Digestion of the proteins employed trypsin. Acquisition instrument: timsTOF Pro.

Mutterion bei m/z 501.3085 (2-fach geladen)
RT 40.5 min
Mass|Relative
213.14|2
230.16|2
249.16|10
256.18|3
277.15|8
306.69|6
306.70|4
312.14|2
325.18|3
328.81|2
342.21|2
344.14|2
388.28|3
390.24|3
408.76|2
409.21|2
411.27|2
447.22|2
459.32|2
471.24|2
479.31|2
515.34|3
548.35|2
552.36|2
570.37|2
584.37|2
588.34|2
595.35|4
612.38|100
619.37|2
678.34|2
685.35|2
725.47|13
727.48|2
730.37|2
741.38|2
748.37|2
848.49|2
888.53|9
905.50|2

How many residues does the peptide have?
Its length is 9 residues.

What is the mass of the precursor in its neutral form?
The calculation (m/z − 1.00728) × 2 returns 1000.602 Da.

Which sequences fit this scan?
{"LYIPGAVLR": "very strong"}

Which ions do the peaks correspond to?
612.38 y6; 725.47 y7; 249.16 a2; 888.53 y8; 277.15 b2; 306.69 y6++; 595.35 y6-NH3; 515.34 y5; 390.24 b3